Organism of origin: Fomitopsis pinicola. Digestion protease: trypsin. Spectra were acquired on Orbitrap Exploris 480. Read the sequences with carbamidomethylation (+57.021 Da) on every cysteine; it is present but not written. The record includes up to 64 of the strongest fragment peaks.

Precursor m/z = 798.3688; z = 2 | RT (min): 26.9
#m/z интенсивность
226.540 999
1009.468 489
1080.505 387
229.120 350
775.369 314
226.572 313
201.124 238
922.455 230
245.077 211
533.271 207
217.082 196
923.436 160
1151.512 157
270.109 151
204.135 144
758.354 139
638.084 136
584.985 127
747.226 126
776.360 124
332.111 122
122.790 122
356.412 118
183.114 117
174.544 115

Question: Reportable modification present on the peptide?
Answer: No, there is none to report.

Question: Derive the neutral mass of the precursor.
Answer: 1594.723 Da, calculated as (m/z − 1.00728) × 2.

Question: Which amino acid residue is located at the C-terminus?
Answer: K, that is, lysine.

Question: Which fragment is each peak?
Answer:
  201.124 a2
  204.135 y2
  217.082 internal ES
  229.120 b2
  245.077 internal DE
  332.111 internal DES
  533.271 y5
  758.354 y7-NH3
  775.369 y7
  922.455 y8
  1009.468 y9
  1080.505 y10

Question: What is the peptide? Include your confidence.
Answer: LDESAASFNQSNQGK
Estimated probability: 0.99